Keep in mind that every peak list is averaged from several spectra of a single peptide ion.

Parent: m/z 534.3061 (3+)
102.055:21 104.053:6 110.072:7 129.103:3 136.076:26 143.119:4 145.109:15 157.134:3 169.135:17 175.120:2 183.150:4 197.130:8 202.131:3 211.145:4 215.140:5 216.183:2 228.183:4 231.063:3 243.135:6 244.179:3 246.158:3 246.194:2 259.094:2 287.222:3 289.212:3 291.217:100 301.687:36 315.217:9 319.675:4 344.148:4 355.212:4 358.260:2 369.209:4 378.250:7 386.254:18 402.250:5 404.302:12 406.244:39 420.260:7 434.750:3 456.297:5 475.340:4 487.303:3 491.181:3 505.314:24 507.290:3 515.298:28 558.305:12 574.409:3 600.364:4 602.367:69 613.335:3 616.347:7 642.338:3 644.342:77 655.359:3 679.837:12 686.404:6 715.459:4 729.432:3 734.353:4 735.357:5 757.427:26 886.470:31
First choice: (itraq4)-GLAEEIELPVDK(itraq4) (secure)
Calculated monoisotopic mass: 1599.8963 Da
Matched intensity: 74%
Backbone bonds with an ion: 11 of 11
Matched peaks:
| m/z | ion |
|---|---|
| 102.055 | imm(E) |
| 145.109 | intact tag |
| 169.135 | PV-CO internal |
| 183.150 | LP-CO internal |
| 197.130 | PV internal |
| 202.131 | b1 |
| 211.145 | LP internal |
| 215.140 | EI-CO internal |
| 243.135 | EI internal |
| 259.094 | EE internal |
| 287.222 | a2 |
| 291.217 | y1 |
| 301.687 | y4²⁺ |
| 315.217 | b2 |
| 358.260 | a3 |
| 386.254 | b3 |
| 406.244 | y2 |
| 487.303 | y3-H2O |
| 505.314 | y3 |
| 515.298 | b4 |
| 602.367 | y4 |
| 616.347 | a5 |
| 644.342 | b5 |
| 729.432 | a6 |
| 757.427 | b6 |
| 886.470 | b7 |

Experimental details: Biological source: Plasmodium falciparum. Ion dissociation was performed by HCD.